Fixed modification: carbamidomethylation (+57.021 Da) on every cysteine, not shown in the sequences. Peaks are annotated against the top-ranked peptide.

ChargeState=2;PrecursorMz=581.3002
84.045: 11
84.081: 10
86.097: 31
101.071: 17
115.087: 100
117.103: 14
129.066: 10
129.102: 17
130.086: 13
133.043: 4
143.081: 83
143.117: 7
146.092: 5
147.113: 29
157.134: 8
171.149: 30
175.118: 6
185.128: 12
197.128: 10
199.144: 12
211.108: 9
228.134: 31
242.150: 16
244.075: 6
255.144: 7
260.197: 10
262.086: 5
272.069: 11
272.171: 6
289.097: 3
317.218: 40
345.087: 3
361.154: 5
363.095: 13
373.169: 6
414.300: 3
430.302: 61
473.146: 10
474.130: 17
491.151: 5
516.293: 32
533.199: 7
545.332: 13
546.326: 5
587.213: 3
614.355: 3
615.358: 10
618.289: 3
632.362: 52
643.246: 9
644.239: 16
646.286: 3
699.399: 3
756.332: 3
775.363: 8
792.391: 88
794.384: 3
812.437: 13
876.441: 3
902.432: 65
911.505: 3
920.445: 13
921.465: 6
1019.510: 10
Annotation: 84.045 [imm. Q-NH3], 84.081 [imm. K-NH3], 86.097 [imm. L/I], 101.071 [imm. Q], 115.087 [a1], 129.102 [y1-H2O], 130.086 [y1-NH3], 133.043 [imm. C(cam)], 143.081 [b1], 147.113 [y1], 228.134 [int. VQ], 242.150 [b2], 260.197 [y2], 289.097 [int. QC], 317.218 [y3], 345.087 [int. CSD-H2O], 363.095 [int. CSD], 373.169 [int. SDLG], 430.302 [y4], 545.332 [y5], 614.355 [y6-H2O], 632.362 [y6], 775.363 [y7-NH3], 792.391 [y7], 902.432 [y8-H2O], 920.445 [y8], 1019.510 [y9]
Peptide: (+43.01)-VVQCSDLGLK [90%]
Modifications: carbamylation on the N-terminus
Elemental formula: C48H84N14O17S
Mass error: -0.1 ppm
Intensity explained: 70%
Bond coverage: 9 of 9
Protein: Biglycan (Bgn, P28653)
Observed mass: 1160.586 Da

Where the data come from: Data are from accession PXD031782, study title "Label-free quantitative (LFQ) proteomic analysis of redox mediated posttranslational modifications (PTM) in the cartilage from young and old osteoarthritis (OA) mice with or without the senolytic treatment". The sample was prepared from Mus musculus. The sample: strain: C57BL/6; material: knee joint cartilage; health: osteoarthritis (anterior cruciate ligament transection). The proteins had been digested by trypsin. Instrument for these spectra: Q Exactive HF.